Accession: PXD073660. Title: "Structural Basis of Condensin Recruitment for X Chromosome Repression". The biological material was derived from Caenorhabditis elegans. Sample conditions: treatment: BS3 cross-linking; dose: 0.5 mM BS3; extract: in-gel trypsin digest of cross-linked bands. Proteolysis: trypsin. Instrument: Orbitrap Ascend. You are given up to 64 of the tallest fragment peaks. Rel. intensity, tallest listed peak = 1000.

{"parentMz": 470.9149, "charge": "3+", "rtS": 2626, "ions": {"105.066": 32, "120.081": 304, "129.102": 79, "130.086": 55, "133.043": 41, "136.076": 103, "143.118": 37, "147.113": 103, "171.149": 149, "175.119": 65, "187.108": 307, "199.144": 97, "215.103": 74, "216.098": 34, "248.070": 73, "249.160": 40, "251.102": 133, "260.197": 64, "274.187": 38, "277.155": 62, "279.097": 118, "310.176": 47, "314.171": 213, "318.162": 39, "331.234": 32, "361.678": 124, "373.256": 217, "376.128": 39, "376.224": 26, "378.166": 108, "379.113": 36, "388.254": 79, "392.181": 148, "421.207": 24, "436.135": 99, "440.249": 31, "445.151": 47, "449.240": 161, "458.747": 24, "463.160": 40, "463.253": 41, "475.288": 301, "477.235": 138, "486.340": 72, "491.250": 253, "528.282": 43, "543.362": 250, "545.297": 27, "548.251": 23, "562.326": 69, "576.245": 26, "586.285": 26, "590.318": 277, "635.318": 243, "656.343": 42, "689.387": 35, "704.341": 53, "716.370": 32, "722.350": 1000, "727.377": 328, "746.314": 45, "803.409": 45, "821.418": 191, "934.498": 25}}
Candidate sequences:
* VVDYLVSC[Carbamidomethyl]SGALK [0.99]
Precursor error: +0.3 ppm
Bond coverage: 11 of 12
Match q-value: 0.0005
Source protein: Condensin complex subunit 1 (dpy-28, Q9U2M1)
Residues: 109-121
Precursor neutral mass: 1409.723 Da
Stretches of unproven order: none
Ion assignments: y1-H2O+ = 129.102, y1-NH3+ = 130.086, immonium C(cam) = 133.043, immonium Y = 136.076, y1+ = 147.113, a2+ = 171.149, VS internal = 187.108, b2+ = 199.144, VD internal = 215.103, SGA internal = 216.098, SC[Carbamidomethyl] internal = 248.070, YL-CO internal = 249.160, DY-CO internal = 251.102, y2+ = 260.197, YL internal = 277.155, DY internal = 279.097, b3+ = 314.171, y6++ = 318.162, y3+ = 331.234, y7++ = 361.678, C[Carbamidomethyl]SGA internal = 376.128, YLV internal = 376.224, VDY internal = 378.166, y4+ = 388.254, DYL internal = 392.181, a4+ = 449.240, y9-H2O++ = 458.747, YLVS internal = 463.253, y5+ = 475.288, b4+ = 477.235, VDYL internal = 491.250, a5+ = 562.326, b5+ = 590.318, y6+ = 635.318, b6+ = 689.387, y7-H2O+ = 704.341, y7+ = 722.350, y8-H2O+ = 803.409, y8+ = 821.418, y9+ = 934.498